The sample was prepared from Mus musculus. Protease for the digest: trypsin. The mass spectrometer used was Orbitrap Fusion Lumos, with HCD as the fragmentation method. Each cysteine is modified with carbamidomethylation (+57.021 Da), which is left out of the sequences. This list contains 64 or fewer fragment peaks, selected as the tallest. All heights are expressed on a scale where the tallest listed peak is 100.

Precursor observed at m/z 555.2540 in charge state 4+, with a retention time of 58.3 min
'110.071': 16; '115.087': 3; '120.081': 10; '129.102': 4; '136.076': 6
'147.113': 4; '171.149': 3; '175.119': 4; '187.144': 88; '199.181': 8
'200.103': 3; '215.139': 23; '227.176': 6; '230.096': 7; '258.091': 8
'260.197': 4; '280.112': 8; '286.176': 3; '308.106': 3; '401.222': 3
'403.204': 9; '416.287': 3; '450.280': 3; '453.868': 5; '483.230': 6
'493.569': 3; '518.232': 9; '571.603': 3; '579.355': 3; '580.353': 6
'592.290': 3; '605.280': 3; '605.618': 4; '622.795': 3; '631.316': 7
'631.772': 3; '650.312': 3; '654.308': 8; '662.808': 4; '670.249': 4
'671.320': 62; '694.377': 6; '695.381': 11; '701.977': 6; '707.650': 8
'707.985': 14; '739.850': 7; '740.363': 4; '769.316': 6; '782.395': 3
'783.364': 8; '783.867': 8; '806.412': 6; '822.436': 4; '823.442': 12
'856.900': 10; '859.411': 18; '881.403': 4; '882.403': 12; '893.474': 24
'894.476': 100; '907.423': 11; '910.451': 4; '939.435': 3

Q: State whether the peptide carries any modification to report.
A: No.

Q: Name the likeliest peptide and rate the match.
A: PCFTFSHPNRDPMIDNNR
Est. probability: 99%

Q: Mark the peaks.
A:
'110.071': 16 H immonium; '115.087': 3 unassigned; '120.081': 10 F immonium; '129.102': 4 unassigned; '136.076': 6 unassigned
'147.113': 4 unassigned; '171.149': 3 unassigned; '175.119': 4 y_1; '187.144': 88 unassigned; '199.181': 8 unassigned
'200.103': 3 unassigned; '215.139': 23 unassigned; '227.176': 6 unassigned; '230.096': 7 a_2; '258.091': 8 b_2
'260.197': 4 unassigned; '280.112': 8 unassigned; '286.176': 3 unassigned; '308.106': 3 unassigned; '401.222': 3 unassigned
'403.204': 9 y_3; '416.287': 3 unassigned; '450.280': 3 unassigned; '453.868': 5 b_11 3+; '483.230': 6 internal-PNRD
'493.569': 3 y_12 3+; '518.232': 9 y_4; '571.603': 3 y_14 3+; '579.355': 3 unassigned; '580.353': 6 unassigned
'592.290': 3 unassigned; '605.280': 3 y_15 3+; '605.618': 4 y_15 3+ iso1; '622.795': 3 unassigned; '631.316': 7 y_5
'631.772': 3 unassigned; '650.312': 3 unassigned; '654.308': 8 y_16 3+; '662.808': 4 y_11-NH3 2+; '670.249': 4 unassigned
'671.320': 62 y_11 2+; '694.377': 6 unassigned; '695.381': 11 unassigned; '701.977': 6 unassigned; '707.650': 8 y_17 3+
'707.985': 14 y_17 3+ iso1; '739.850': 7 y_12 2+; '740.363': 4 unassigned; '769.316': 6 unassigned; '782.395': 3 unassigned
'783.364': 8 y_13 2+; '783.867': 8 y_13 2+ iso1; '806.412': 6 unassigned; '822.436': 4 unassigned; '823.442': 12 unassigned
'856.900': 10 y_14 2+; '859.411': 18 y_7; '881.403': 4 unassigned; '882.403': 12 unassigned; '893.474': 24 unassigned
'894.476': 100 unassigned; '907.423': 11 y_15 2+; '910.451': 4 unassigned; '939.435': 3 unassigned

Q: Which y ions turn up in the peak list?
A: y1, y3, y4, y5, y7, y11, y12, y13, y14, y15, y16 and y17.